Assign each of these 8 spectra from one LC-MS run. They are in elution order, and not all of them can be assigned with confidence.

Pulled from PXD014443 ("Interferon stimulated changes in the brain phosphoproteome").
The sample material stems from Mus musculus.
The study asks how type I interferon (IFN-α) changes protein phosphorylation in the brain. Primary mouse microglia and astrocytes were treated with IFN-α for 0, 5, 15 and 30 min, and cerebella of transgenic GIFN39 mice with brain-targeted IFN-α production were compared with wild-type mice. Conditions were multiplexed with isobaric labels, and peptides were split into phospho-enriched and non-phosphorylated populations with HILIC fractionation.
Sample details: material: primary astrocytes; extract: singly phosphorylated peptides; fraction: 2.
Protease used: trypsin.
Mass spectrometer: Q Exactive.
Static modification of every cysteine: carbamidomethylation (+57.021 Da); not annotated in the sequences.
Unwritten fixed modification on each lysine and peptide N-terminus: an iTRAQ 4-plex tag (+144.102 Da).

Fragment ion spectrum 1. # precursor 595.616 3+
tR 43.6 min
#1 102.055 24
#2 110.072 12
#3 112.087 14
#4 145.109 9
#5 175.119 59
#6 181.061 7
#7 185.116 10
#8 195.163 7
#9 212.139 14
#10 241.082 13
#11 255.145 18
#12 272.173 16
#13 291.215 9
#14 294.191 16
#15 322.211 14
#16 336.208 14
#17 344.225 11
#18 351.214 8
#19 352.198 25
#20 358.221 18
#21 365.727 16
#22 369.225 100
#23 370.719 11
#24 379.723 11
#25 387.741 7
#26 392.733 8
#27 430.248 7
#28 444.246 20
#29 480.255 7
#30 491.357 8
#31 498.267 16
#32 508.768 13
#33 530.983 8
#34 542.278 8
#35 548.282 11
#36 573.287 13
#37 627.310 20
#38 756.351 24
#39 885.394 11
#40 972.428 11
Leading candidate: KTS(+79.97)QSEEEEPPR
Confidence: 80%
Competing matches: KT(+79.97)SQSEEEEPPR, probability 20%
The peaks do not settle the modification site.
From protein: [F-actin]-monooxygenase MICAL3 (Mical3, Q8CJ19)
Organism: Mus musculus
Measured neutral mass: 1783.826 Da
Peak identities, taking the likeliest candidate: y1+ at 175.119, y2+ at 272.173, y3+ at 369.225, y3++ at 185.116, y4+ at 498.267, y5+ at 627.310, y6+ at 756.351, y7+ at 885.394, y8+ at 972.428, y2-NH3+ at 255.145, y3-H2O+ at 351.214, y3-NH3+ at 352.198, y4-H2O+ at 480.255, b3-H3PO4++ at 294.191, b4-H3PO4++ at 358.221, imm E at 102.055, imm R-NH3 at 112.087, whole tag at 145.109

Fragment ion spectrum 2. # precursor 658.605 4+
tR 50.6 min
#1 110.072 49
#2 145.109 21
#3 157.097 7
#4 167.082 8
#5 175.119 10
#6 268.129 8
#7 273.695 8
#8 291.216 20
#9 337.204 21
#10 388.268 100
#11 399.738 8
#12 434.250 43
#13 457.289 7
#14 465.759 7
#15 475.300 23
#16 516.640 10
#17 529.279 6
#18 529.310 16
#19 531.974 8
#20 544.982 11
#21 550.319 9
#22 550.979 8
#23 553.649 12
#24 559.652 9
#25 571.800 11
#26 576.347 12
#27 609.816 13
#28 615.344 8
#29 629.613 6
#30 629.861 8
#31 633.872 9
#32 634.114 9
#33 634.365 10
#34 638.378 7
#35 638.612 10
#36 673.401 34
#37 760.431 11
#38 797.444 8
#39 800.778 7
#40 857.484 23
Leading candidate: AQGQIRS(+79.97)PTKTHTPSPTSPK
Confidence: 90%
Competing matches: AQGQIRSPTKTHT(+79.97)PSPTSPK, probability 5%
The peaks do not settle the modification site.
Elemental formula: C102[13C]9H188N32[15N]3O36P
Theoretical neutral mass: 2630.3907 Da
From protein: Adenylyl cyclase-associated protein 2 (Cap2, Q9CYT6)
Organism: Mus musculus
Measured neutral mass: 2630.391 Da
Peak identities, taking the likeliest candidate: y1+ at 291.216, y2+ at 388.268, y3+ at 475.300, y4+ at 576.347, y5+ at 673.401, y5++ at 337.204, y6+ at 760.431, y7+ at 857.484, b6++ at 399.738, y3-H2O+ at 457.289, b7-H3PO4++ at 434.250, parent-H3PO4++++ at 634.114, imm H at 110.072, whole tag at 145.109, parent-H3PO4++++ isotope at 634.365

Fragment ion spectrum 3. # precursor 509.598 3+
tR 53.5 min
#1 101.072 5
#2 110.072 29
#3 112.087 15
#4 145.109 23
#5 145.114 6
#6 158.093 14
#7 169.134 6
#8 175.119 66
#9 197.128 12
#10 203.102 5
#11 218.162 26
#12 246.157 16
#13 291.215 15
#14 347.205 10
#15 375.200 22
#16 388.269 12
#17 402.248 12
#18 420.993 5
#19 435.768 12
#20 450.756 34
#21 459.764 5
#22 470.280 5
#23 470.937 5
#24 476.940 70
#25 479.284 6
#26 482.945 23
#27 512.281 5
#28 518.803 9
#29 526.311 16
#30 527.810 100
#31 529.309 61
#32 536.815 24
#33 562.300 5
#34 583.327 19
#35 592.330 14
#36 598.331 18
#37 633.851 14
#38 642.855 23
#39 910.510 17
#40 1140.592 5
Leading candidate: TEPSKS(+79.97)PGSLR
Confidence: 99%
Competing matches: none in contention
Elemental formula: C56[13C]6H108N17[15N]2O23P
Theoretical neutral mass: 1525.7745 Da
From protein: Transcription factor 20 (Tcf20, Q9EPQ8)
Organism: Mus musculus
Measured neutral mass: 1525.772 Da
Peak identities: y1+ at 175.119, y5+ at 529.309, b1+ at 246.157, b2+ at 375.200, y1-NH3+ at 158.093, y5-NH3+ at 512.281, y6-H3PO4+ at 598.331, y7-H3PO4++ at 435.768, y8-H3PO4++ at 479.284, y9-H3PO4++ at 527.810, y10-H3PO4++ at 592.330, b6-H3PO4++ at 450.756, a1+ at 218.162, a2+ at 347.205, parent-H3PO4+++ at 476.940, imm R-NH3 at 112.087, whole tag at 145.109

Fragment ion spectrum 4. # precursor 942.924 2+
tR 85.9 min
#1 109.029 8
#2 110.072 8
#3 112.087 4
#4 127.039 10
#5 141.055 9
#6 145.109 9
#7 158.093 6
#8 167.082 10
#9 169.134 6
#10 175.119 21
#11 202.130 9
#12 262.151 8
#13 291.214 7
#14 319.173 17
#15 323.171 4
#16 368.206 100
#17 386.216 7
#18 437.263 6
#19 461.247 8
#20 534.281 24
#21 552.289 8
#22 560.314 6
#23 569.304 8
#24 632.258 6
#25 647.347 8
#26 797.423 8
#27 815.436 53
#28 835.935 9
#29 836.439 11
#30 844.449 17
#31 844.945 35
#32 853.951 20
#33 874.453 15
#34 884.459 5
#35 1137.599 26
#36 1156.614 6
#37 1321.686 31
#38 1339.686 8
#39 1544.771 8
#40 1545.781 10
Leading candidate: GPS(+79.97)PSPVGS(+79.97)PASVAQSR
Confidence: 95%
Competing matches: none in contention
Elemental formula: C70[13C]3H123N22[15N]O31P2
Theoretical neutral mass: 1883.8302 Da
From protein: AT-rich interactive domain-containing protein 1A (Arid1a, A2BH40)
Organism: Mus musculus
Measured neutral mass: 1883.833 Da
Peak identities: y1+ at 175.119, y2+ at 262.151, y4+ at 461.247, y5+ at 560.314, y6+ at 647.347, y8+ at 815.436, b1+ at 202.130, y1-NH3+ at 158.093, y8-H2O+ at 797.423, y9-H3PO4+ at 884.459, y12-H3PO4+ at 1137.599, y12-H3PO4++ at 569.304, y14-H3PO4+ at 1321.686, b3-H3PO4+ at 368.206, b5-H3PO4+ at 552.289, b5-H2O+ at 632.258, imm R-NH3 at 112.087, whole tag at 145.109

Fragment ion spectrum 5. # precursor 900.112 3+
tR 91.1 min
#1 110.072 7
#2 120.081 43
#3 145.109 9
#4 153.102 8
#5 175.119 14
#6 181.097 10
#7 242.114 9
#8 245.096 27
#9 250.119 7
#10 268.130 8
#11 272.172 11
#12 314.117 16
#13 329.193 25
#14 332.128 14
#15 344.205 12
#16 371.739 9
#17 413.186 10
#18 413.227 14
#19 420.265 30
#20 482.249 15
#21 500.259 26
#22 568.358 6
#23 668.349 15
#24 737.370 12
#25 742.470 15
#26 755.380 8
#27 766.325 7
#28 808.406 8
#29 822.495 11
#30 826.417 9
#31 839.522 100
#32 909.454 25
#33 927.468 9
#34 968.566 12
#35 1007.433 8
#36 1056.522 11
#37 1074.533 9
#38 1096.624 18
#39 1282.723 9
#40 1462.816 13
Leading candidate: AQS(+79.97)SPASATFPM(+15.99)SVQEPPTKPR
Confidence: 55%
Competing matches: AQSS(+79.97)PASATFPM(+15.99)SVQEPPTKPR, probability 45%
The peaks do not settle the modification site.
From protein: Histone deacetylase 4 (Hdac4, Q6NZM9)
Organism: Mus musculus
Measured neutral mass: 2697.314 Da
Peak identities, taking the likeliest candidate: y1+ at 175.119, y2+ at 272.172, y5+ at 742.470, y5++ at 371.739, y6+ at 839.522, y6++ at 420.265, y7+ at 968.566, y8+ at 1096.624, y10+ at 1282.723, b2+ at 344.205, b6+ at 766.325, y6-NH3+ at 822.495, y12-CH4SO+ at 1462.816, b3-H3PO4+ at 413.227, b4-H3PO4+ at 500.259, b6-H3PO4+ at 668.349, b7-H3PO4+ at 755.380, b8-H3PO4+ at 826.417, b9-H3PO4+ at 927.468, b9-H2O+ at 1007.433, b10-H3PO4+ at 1074.533, internal-PM(+15.99) at 245.096, internal-PM(+15.99)S-H2O at 314.117, internal-PM(+15.99)S at 332.128, internal-PPTK at 568.358, imm F at 120.081, whole tag at 145.109

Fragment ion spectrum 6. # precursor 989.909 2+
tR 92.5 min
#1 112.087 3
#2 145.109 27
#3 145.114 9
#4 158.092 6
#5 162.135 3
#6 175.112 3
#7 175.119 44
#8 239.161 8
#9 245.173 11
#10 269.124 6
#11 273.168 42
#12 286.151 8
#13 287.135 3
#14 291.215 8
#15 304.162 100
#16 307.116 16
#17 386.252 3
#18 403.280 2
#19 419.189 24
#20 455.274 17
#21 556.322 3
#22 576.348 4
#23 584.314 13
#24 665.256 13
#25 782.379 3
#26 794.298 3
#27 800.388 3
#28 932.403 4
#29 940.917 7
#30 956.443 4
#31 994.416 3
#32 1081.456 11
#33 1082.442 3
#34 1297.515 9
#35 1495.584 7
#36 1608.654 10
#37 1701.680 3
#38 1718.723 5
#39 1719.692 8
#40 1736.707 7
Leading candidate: QLS(+79.97)ESESSLEMDDER
Confidence: 99%
Competing matches: none in contention
Elemental formula: C72[13C]3H124N20[15N]O37PS
Theoretical neutral mass: 1977.7996 Da
From protein: Coiled-coil domain-containing protein 6 (Ccdc6, D3YZP9)
Organism: Mus musculus
Measured neutral mass: 1977.803 Da
Peak identities: y1+ at 175.119, y2+ at 304.162, y3+ at 419.189, y5+ at 665.256, y6+ at 794.298, y8+ at 994.416, y9+ at 1081.456, y11+ at 1297.515, b1+ at 273.168, b2+ at 386.252, y1-NH3+ at 158.092, y2-H2O+ at 286.151, y2-NH3+ at 287.135, y13-H3PO4+ at 1495.584, b3-H3PO4+ at 455.274, b4-H3PO4+ at 584.314, b6-H3PO4+ at 800.388, a1+ at 245.173, parent-H3PO4++ at 940.917, imm R-NH3 at 112.087, whole tag at 145.109

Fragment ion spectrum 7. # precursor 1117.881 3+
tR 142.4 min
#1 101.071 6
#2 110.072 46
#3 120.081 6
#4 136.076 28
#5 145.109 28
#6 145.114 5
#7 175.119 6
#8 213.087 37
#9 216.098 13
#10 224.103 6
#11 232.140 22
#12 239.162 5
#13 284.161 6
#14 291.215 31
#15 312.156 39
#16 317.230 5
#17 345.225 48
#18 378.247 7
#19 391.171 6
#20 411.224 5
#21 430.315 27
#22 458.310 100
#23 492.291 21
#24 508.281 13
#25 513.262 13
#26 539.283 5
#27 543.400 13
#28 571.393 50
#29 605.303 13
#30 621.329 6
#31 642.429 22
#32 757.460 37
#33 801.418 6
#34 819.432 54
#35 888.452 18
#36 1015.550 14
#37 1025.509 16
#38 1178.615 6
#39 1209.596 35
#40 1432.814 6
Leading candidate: SLLLADSNGYTNLPDVVQPSHS(+79.97)PTENSK
Confidence: 99%
Competing matches: none in contention
Elemental formula: C136[13C]6H228N37[15N]2O52P
Theoretical neutral mass: 3350.6275 Da
From protein: Misshapen-like kinase 1 (Mink1, Q9JM52)
Organism: Mus musculus
Measured neutral mass: 3350.621 Da
Peak identities: y1+ at 291.215, y2+ at 378.247, y3+ at 492.291, y4+ at 621.329, y6+ at 819.432, b1+ at 232.140, b2+ at 345.225, b3+ at 458.310, b4+ at 571.393, b5+ at 642.429, b6+ at 757.460, b9+ at 1015.550, b10+ at 1178.615, y6-H2O+ at 801.418, y7-H3PO4+ at 888.452, y8-H3PO4+ at 1025.509, y8-H3PO4++ at 513.262, y10-H3PO4+ at 1209.596, y10-H3PO4++ at 605.303, a2+ at 317.230, a3+ at 430.315, a4+ at 543.400, internal-PD at 213.087, internal-TN at 216.098, internal-PDV at 312.156, internal-PDVV at 411.224, internal-PDVVQ at 539.283, imm Q at 101.071, imm H at 110.072, imm Y at 136.076, whole tag at 145.109

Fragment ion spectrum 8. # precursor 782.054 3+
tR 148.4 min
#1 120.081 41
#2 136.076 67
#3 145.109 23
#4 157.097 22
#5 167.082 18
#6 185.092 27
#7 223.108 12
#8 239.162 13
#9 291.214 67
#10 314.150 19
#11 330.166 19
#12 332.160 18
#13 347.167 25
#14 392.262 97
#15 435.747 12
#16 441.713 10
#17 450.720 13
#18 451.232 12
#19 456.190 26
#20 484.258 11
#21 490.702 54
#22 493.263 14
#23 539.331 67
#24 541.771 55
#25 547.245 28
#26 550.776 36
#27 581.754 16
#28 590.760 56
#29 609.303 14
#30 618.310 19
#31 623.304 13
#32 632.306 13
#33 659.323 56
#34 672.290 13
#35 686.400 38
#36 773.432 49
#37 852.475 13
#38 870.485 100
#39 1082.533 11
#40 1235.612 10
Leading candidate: SDSRS(+79.97)PGSISYLPSFFTK
Confidence: 85%
Competing matches: SDS(+79.97)RSPGSISYLPSFFTK, probability 10%
The peaks do not settle the modification site.
Elemental formula: C97[13C]6H159N24[15N]2O34P
Theoretical neutral mass: 2343.1392 Da
From protein: Nuclear receptor corepressor 1 (Ncor1, Q60974)
Organism: Mus musculus
Measured neutral mass: 2343.140 Da
Peak identities, taking the likeliest candidate: y1+ at 291.214, y2+ at 392.262, y3+ at 539.331, y4+ at 686.400, y5+ at 773.432, y6+ at 870.485, y6++ at 435.747, b2+ at 347.167, b7++ at 456.190, y6-H2O+ at 852.475, b5-H3PO4+ at 659.323, b5-H3PO4++ at 330.166, b8-H3PO4++ at 450.720, b8-H2O++ at 490.702, b9-H2O++ at 547.245, b10-H3PO4++ at 550.776, b10-H2O++ at 590.760, b11-H3PO4++ at 632.306, b11-H2O++ at 672.290, internal-PS-CO at 157.097, internal-PS-H2O at 167.082, internal-PS at 185.092, internal-PSF-H2O at 314.150, internal-PSF at 332.160, imm F at 120.081, imm Y at 136.076, whole tag at 145.109